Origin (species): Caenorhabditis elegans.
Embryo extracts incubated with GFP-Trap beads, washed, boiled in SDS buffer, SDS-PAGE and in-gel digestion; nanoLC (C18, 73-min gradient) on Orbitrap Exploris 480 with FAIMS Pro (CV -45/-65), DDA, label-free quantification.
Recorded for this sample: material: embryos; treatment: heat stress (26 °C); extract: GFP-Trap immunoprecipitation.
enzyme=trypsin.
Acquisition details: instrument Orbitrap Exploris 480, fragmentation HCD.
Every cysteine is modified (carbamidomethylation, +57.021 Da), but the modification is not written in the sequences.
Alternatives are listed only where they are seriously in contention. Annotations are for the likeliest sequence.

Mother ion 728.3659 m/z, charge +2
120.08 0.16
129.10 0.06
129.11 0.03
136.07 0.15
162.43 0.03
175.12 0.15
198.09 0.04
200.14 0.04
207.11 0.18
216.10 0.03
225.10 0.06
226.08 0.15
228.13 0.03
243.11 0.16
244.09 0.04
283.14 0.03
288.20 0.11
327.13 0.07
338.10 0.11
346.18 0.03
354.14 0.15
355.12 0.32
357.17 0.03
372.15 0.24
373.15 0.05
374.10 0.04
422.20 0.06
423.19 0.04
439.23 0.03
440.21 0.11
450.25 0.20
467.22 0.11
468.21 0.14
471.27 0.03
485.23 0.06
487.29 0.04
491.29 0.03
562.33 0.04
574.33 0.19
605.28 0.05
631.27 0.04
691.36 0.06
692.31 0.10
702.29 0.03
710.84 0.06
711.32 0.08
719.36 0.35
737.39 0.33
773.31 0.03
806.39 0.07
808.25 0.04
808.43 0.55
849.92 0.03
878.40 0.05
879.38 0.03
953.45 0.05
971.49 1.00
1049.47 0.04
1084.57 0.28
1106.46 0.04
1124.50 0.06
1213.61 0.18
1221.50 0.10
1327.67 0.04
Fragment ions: y1 +R at 175.12; y2 +I at 288.20; y4 +AQ at 487.29; y5 +S at 574.33; y6 +Y at 737.39; y7 +A at 808.43; y8 +Y at 971.49; y9 +I at 1084.57; y10 +E at 1213.61; y11 +N at 1327.67; b2 +QN at 243.11; b3 +E at 372.15; b4 +I at 485.23; b2-H2O at 225.10; b2-NH3 at 226.08; b3-H2O at 354.14; b3-NH3 at 355.12; b4-H2O at 467.22; b4-NH3 at 468.21; b5-NH3 at 631.27; parent-H2O^2 at 719.36; int. NE-CO at 216.10; int. NE at 244.09; int. NEI at 357.17; imm R at 129.11; imm Y at 136.07
First choice: QNEIYAYSAQIR
Reliability: 0.99
Modifications: none
Formula: C64H98N18O21
Theoretical neutral mass: 1454.7154 Da
Explained intensity: 68%
Bond coverage: 10 of 11
Measured neutral mass: 1454.717 Da